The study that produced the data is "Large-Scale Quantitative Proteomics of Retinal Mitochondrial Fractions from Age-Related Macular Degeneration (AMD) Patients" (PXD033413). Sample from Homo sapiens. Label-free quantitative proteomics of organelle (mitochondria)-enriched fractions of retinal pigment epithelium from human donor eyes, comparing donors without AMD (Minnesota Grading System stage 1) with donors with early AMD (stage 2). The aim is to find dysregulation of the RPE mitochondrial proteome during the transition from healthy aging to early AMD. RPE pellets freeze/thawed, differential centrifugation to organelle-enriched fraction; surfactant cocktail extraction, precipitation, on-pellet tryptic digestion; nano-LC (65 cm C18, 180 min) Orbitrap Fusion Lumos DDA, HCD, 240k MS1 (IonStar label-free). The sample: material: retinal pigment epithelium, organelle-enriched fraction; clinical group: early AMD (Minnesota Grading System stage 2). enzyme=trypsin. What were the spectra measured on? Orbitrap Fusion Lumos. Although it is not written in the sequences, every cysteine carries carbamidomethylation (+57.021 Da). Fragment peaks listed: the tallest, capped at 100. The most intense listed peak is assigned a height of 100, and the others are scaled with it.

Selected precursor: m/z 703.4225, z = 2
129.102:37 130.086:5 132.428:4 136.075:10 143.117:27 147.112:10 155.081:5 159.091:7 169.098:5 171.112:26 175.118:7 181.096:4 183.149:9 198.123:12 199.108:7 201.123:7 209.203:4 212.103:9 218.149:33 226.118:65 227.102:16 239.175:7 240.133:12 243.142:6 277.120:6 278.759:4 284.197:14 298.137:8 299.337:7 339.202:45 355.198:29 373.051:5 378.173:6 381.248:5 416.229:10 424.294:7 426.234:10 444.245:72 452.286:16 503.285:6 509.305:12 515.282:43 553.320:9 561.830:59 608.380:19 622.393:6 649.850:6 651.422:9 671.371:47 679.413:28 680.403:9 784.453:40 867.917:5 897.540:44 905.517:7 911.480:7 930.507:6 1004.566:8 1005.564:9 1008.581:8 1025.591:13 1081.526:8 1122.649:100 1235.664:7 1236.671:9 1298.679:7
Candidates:
1. GLLPQLLGVAPEKA, probability 0.70
2. GLIPQLIGVAPEKA, probability 0.25
Neutral mass: 1404.830 Da
Assignments (top candidate): y2 = 218.149 | y4 = 444.245 | y5 = 515.282 | y7 = 671.371 | y8 = 784.453 | y9 = 897.540 | y10 = 1025.591 | y11 = 1122.649 | y11^2 = 561.830 | b2 = 171.112 | b3 = 284.197 | b4 = 381.248 | b5 = 509.305 | b6 = 622.393 | y2-NH3 = 201.123 | y4-H2O = 426.234 | y10-NH3 = 1008.581 | y11-NH3^2 = 553.320 | a2 = 143.117 | int. AP = 169.098 | int. PQ-CO = 198.123 | int. PE-CO = 199.108 | int. PQ = 226.118 | int. PE = 227.102 | int. APE = 298.137 | int. LPQ = 339.202 | int. PEK = 355.198 | int. LLPQ = 452.286 | int. PQLLGV = 608.380